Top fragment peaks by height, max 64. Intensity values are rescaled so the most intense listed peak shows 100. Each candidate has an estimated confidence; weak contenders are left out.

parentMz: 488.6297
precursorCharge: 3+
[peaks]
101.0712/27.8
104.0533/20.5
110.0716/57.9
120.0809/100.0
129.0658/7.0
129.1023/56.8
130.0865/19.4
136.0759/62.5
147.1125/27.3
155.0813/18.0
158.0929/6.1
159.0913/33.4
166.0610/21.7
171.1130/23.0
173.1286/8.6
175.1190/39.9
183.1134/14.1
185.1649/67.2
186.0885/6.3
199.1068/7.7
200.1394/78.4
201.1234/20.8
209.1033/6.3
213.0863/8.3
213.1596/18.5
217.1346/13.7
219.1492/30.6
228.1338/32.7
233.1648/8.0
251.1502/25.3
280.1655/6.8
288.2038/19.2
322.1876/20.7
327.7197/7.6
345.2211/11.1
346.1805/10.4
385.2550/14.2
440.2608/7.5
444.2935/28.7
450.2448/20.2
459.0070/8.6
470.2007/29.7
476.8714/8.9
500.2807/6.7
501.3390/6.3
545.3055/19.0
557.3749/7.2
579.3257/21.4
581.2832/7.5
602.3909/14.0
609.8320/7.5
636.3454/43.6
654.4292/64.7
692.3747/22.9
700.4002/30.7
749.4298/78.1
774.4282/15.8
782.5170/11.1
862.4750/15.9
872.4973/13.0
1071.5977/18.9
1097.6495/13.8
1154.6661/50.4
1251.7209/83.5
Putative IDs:
* LVPGWEKPIVIGR (secure)
Precursor error: +0.9 ppm; Bond coverage: 9 of 12; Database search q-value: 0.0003; Residues whose order the peaks leave open: L1-V2, W5-E6, I11-G12
Identified fragments: 175.1190 (y1); 345.2211 (y3); 444.2935 (y4); 557.3749 (y5); 654.4292 (y6); 327.7197 (y6^2); 782.5170 (y7); 1097.6495 (y9); 1154.6661 (y10); 1251.7209 (y11); 213.1596 (b2); 158.0929 (y1-17); 185.1649 (a2); 470.2007 (int(PGWE)); 159.0913 (immonium W)

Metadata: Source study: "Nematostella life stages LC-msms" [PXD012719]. The sample comes from Nematostella vectensis. Peptides were generated by digestion with trypsin. Instrument: Q Exactive. The software merged each recognised isotope cluster into one peak at charge 1.